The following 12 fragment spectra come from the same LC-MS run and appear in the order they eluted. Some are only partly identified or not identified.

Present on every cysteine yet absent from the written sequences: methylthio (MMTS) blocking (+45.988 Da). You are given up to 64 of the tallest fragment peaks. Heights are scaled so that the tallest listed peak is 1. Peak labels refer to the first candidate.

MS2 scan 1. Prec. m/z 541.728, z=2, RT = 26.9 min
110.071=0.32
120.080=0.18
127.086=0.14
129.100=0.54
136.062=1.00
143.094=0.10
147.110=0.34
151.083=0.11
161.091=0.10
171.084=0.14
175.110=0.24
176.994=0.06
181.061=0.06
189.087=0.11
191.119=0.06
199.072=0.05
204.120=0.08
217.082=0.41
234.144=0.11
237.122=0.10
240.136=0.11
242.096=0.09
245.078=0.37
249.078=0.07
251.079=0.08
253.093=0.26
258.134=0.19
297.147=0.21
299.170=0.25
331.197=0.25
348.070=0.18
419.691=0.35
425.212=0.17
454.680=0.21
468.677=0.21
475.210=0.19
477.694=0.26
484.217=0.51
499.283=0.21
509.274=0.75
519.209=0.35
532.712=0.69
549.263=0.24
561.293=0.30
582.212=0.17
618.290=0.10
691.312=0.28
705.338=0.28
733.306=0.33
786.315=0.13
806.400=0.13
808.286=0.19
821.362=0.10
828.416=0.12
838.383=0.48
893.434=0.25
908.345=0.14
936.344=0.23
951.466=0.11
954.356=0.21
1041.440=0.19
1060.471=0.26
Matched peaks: -
Potential peptides: unidentified
Observed mass: 1081.441 Da

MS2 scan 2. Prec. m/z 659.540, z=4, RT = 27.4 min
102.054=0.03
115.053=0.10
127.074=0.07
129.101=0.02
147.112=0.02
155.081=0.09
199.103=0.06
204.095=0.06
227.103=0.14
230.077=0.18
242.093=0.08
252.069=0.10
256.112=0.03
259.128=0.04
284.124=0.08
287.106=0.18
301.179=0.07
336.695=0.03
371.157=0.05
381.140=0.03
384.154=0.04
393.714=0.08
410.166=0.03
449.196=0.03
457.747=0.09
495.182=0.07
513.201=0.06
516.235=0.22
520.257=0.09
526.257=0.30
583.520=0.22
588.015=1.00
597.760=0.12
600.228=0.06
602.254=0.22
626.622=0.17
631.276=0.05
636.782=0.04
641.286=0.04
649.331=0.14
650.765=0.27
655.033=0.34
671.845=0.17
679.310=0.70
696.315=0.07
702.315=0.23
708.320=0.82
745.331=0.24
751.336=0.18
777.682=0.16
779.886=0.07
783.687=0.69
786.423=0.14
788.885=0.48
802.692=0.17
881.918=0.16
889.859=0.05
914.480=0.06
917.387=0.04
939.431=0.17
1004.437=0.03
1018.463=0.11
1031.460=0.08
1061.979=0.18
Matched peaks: 147.112: y1 +K, 336.695: y6++, 786.423: y7 +N, 393.714: y7++, 914.480: y9 +GA, 457.747: y9++, 788.885: y16++, 526.257: y16+++, 881.918: y18++ +GE, 939.431: y19++ +D, 626.622: y19+++, 1018.463: y21++ +GT, 679.310: y21+++, 1061.979: y22++ +S, 708.320: y22+++, 751.336: y23+++ +E, 783.687: y24+++ +P, 802.692: y25+++ +G, 230.077: b3 +GGD, 384.154: b5 +GP, 513.201: b6 +E, 600.228: b7 +S, 889.859: b20++, 129.101: y1-H2O, 779.886: y16-H2O++, 495.182: b6-H2O, 655.033: prec-H2O++++, 155.081: int(GP), 227.103: int(PE), 284.124: int(GPE), 371.157: int(GPES), 102.054: imm(E)
Potential peptides:
- GGDGPESGTDGEPHGGQGEGANSQRPGK	fairly high
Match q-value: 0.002; Observed mass: 2634.131 Da; Order taken from the database: G1-D3, G8-T9, G11-E12, P13-E19, S23-G27

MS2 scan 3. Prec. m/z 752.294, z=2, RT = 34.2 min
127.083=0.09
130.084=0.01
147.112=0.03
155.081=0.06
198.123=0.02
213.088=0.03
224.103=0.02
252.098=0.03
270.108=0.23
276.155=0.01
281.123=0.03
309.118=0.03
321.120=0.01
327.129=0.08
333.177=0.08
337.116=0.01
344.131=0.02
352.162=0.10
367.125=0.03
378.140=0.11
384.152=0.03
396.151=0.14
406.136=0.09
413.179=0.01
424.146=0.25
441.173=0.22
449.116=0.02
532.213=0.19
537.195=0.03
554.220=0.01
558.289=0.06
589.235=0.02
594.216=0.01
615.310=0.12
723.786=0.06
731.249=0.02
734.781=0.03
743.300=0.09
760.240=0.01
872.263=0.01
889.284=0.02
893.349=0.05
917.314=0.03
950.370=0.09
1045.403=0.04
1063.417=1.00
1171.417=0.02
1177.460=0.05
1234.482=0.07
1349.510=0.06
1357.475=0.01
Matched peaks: -
Potential peptides: no reliable match
Observed mass: 1502.573 Da

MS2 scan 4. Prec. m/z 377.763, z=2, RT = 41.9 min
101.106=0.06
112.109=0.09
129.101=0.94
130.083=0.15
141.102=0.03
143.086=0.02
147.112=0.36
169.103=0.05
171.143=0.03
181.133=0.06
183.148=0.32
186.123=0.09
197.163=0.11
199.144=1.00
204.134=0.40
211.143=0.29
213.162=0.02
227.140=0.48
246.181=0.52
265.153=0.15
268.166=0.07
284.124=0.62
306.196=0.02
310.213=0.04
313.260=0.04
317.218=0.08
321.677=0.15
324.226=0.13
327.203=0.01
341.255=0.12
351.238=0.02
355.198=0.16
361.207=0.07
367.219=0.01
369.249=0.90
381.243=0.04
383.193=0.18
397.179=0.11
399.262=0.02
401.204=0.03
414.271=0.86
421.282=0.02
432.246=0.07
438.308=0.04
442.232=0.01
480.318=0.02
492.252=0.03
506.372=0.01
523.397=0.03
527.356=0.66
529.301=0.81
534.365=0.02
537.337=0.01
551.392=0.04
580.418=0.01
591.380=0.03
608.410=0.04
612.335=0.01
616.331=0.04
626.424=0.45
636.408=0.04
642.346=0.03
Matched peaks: 147.112: y1 +K, 204.134: y2 +G, 317.218: y3 +L, 626.424: y6 +IPV, 438.308: b4, 551.392: b5 +L, 608.410: b6 +G, 129.101: y1-H2O, 186.123: y2-H2O, 399.262: y4-NH3, 421.282: b4-NH3, 211.143: b4-NH3++, 534.365: b5-NH3, 101.106: a1, 523.397: a5, 580.418: a6, 369.249: prec-NH3++, 310.213: int(IPV)
Potential peptides:
- KIPVLGK	low
Observed mass: 753.511 Da

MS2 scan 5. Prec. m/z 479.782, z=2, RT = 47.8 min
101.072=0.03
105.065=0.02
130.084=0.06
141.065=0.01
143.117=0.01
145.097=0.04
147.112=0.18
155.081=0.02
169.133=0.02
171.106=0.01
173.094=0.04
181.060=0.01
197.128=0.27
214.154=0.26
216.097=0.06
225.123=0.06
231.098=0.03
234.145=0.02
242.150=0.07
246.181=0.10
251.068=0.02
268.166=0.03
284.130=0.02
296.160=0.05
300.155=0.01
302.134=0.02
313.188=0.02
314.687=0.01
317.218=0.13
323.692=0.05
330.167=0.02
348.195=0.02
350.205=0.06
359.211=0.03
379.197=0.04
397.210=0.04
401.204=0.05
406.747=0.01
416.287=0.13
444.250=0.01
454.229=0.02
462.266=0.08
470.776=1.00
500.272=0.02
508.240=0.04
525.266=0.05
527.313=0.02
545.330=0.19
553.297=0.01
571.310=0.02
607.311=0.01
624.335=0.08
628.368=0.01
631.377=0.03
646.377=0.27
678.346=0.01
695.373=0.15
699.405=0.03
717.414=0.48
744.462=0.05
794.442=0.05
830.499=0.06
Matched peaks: 147.112: y1 +K, 646.377: y5, 323.692: y5++, 717.414: y6 +A, 359.211: y6++, 830.499: y7 +L, 242.150: b2 +QL, 313.188: b3 +A, 130.084: y1-NH3, 500.272: y4-H2O, 628.368: y5-H2O, 314.687: y5-H2O++, 699.405: y6-H2O, 350.205: y6-H2O++, 406.747: y7-H2O++, 225.123: b2-NH3, 296.160: b3-NH3, 794.442: b7-H2O, 101.072: a1, 214.154: a2, 470.776: prec-H2O++
Potential peptides:
- QLAKLEEK	very low
Observed mass: 957.549 Da

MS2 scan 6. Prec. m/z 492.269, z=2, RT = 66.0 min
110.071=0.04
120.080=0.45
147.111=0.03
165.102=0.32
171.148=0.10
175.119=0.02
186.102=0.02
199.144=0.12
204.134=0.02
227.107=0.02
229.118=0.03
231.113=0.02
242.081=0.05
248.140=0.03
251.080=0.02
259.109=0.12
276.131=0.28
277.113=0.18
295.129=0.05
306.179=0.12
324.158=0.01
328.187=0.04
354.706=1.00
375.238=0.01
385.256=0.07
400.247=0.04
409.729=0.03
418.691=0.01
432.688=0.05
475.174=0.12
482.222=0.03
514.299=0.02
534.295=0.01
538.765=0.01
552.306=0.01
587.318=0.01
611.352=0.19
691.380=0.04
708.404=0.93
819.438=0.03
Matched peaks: 175.119: y1 +R, 385.256: y3 +PI, 514.299: y4 +E, 611.352: y5 +P, 306.179: y5++, 708.404: y6 +P, 354.706: y6++, 276.131: b2 +FQ, 691.380: y6-NH3, 819.438: y7-NH3, 409.729: y7-H2O++, 259.109: b2-NH3, 248.140: a2, 324.158: int(PPE), 534.295: int(PPEPI), 120.080: imm(F)
Potential peptides:
- FQPPEPIR	fairly high
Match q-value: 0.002; Observed mass: 982.523 Da; Order taken from the database: F1-Q2, P6-I7

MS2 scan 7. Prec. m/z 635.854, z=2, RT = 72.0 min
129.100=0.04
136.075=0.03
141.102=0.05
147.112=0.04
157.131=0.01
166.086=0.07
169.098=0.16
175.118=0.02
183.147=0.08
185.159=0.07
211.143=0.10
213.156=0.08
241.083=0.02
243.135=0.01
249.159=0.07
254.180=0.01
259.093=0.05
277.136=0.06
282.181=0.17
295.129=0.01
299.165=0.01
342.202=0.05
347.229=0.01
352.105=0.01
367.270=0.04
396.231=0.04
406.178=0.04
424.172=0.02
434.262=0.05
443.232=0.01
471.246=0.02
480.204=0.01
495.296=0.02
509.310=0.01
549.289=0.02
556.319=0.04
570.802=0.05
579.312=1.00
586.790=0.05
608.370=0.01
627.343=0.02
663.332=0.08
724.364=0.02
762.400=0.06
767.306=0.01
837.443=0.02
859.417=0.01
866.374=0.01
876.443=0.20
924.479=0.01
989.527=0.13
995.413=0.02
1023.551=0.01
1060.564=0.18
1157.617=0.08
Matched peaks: -
Potential peptides: no peptide assigned
Observed mass: 1269.693 Da

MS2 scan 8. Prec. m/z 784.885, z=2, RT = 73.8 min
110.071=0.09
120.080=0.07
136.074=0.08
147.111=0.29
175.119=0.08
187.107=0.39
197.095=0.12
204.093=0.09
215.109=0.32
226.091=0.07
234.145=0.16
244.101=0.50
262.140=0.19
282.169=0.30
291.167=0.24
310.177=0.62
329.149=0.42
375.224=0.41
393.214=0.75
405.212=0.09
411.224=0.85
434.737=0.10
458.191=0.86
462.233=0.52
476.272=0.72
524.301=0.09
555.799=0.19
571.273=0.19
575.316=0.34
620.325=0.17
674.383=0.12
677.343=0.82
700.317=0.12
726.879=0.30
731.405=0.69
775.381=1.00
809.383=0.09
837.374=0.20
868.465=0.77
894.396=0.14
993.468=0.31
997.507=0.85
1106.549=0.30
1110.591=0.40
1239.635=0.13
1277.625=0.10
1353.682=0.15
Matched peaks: -
Potential peptides: no confident match
Observed mass: 1567.755 Da

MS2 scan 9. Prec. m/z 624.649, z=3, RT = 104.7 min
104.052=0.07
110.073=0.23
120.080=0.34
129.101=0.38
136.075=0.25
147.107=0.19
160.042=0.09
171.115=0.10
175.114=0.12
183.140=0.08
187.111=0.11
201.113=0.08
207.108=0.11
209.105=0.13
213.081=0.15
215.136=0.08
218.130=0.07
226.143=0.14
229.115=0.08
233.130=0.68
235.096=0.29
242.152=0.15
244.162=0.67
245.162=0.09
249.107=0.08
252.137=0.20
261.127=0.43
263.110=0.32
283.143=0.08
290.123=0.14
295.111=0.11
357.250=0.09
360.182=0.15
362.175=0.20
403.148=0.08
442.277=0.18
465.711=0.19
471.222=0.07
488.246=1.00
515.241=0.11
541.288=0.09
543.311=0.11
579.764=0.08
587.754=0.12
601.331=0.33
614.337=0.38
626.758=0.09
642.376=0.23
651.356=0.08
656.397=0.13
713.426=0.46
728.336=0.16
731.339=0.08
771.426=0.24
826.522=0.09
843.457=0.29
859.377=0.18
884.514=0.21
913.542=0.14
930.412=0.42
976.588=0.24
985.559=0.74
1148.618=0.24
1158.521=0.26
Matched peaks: 488.246: y4, 601.331: y5 +L, 843.457: y7 +EL, 728.336: b6, 859.377: b7 +M, 930.412: b8 +A, 465.711: b8++, 515.241: b9++ +V, 1158.521: b10 +E, 579.764: b10++, 471.222: y4-NH3, 104.052: imm(M), 110.073: imm(H), 136.075: imm(Y)
Potential peptides:
- AQHYEVMAVELLPESR	fairly high
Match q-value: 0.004; Observed mass: 1870.925 Da; Order taken from the database: A1-V6, P13-R16

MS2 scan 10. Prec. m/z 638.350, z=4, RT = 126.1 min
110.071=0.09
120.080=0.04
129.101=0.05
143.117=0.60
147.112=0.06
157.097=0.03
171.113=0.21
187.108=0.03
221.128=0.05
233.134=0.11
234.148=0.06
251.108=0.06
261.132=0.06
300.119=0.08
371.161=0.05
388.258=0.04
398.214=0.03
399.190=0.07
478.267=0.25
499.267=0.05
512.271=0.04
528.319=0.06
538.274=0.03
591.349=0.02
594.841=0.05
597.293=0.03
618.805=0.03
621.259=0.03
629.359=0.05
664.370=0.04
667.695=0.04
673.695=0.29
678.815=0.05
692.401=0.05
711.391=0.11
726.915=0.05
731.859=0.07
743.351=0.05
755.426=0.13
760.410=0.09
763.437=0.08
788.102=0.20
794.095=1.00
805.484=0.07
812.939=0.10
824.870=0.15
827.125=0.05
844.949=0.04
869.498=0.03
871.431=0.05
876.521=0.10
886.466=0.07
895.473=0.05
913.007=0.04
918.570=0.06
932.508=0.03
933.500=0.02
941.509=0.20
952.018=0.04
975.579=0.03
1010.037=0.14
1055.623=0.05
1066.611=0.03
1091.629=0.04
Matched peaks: -
Potential peptides: unknown
Observed mass: 2549.371 Da

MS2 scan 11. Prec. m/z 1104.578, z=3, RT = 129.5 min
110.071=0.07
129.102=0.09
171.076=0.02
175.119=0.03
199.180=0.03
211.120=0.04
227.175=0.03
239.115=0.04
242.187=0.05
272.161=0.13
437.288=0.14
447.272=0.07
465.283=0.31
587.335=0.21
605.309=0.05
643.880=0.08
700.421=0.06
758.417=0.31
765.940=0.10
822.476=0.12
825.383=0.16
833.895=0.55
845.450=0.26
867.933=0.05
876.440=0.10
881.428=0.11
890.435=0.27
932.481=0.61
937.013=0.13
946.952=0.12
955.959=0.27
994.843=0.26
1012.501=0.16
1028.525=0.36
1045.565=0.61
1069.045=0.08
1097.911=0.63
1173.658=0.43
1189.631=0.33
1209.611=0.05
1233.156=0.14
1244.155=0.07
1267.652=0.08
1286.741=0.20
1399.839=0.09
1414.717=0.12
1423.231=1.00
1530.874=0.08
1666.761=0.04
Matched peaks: -
Potential peptides: no confident match
Observed mass: 3310.712 Da

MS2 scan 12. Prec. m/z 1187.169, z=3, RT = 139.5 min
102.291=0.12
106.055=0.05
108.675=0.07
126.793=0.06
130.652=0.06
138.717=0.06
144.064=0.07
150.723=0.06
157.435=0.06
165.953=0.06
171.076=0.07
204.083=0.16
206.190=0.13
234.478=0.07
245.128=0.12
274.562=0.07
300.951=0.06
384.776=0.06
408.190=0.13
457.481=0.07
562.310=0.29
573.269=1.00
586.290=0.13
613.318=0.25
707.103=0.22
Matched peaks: -
Potential peptides: unassigned
Observed mass: 3558.485 Da

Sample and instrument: Sampled organism(s): Heligmosomoides polygyrus bakeri. The sample: material: excretory-secretory products; time: L4 stage (6 days post infection). The protease here was trypsin. The spectra were recorded on LTQ Orbitrap Elite.